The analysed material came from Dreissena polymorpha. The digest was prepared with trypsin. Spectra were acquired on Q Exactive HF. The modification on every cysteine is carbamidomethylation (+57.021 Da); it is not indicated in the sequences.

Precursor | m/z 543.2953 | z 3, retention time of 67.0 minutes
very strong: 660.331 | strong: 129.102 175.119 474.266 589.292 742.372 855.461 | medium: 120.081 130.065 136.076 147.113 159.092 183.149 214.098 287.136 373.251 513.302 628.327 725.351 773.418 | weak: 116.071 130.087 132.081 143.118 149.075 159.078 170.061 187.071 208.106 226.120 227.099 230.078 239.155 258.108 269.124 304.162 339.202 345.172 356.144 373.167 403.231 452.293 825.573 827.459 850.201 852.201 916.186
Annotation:
  175.119 y1
  304.162 y2
  403.231 y3
  474.266 y4
  589.292 y5
  660.331 y6
  773.418 y7
  513.302 b5
  628.327 b6
  742.372 b7
  855.461 b8
  287.136 y2-NH3
  339.202 b3-H2O
  725.351 b7-NH3
  827.459 a8
  159.078 internal-EG-CO
  187.071 internal-EG
  230.078 internal-DN
  258.108 internal-ADA
Best match: KVEGVDNLIADAVER
How sure: near certain
Matched intensity: 62%
Cleavages seen: 10 of 14
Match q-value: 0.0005
Species: Dreissena polymorpha
Stretches of unproven order: K1-V5